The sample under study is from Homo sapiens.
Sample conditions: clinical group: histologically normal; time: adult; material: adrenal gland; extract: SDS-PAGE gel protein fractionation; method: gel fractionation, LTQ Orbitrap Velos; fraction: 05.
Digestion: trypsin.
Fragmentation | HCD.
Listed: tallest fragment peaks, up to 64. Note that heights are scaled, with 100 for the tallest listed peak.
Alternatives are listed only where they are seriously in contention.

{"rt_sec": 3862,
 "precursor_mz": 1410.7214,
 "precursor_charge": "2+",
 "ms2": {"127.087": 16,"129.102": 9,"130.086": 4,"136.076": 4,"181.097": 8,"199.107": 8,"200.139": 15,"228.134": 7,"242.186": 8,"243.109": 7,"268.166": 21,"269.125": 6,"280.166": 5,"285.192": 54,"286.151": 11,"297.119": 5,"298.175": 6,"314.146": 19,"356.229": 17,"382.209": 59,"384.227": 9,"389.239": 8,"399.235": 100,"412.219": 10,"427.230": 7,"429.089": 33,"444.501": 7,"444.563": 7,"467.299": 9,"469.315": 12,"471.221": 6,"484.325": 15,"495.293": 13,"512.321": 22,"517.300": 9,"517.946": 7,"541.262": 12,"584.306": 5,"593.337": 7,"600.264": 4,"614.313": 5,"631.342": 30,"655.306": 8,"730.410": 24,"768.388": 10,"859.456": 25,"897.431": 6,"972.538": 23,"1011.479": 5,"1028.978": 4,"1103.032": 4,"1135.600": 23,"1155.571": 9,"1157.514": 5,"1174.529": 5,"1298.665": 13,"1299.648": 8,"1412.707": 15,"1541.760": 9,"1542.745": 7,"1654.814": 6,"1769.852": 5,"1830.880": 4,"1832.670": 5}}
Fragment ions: 389.239 y3+, 517.300 y4+, 631.342 y5+, 730.410 y6+, 859.456 y7+, 972.538 y8+, 1135.600 y9+, 1298.665 y10+, 1412.707 y11+, 1541.760 y12+, 285.192 b2+, 399.235 b3+, 512.321 b4+, 130.086 y1-NH3+, 614.313 y5-NH3+, 268.166 b2-NH3+, 382.209 b3-NH3+, 495.293 b4-NH3+, 129.102 a1+, 484.325 a4+, 181.097 internal-PT-H2O, 199.107 internal-PT, 200.139 internal-NI-CO, 228.134 internal-NI, 243.109 internal-NQ, 280.166 internal-PTV-H2O, 298.175 internal-PTV, 356.229 internal-KNI, 412.219 internal-PTVN, 471.221 internal-NENL, 541.262 internal-PTVNE, 655.306 internal-PTVNEN, 136.076 Y immonium
Potential peptides:
#1 [+43.0058]-LKNIPTVNENLENYYLEVNQLEK	firm
PTMs: carbamylation on the N-terminus | Chemical formula: C125H198N32O42 | Explained intensity: 70% | Bonds covered: 13 of 22 | Organism: Homo sapiens | Neutral mass: 2819.428 Da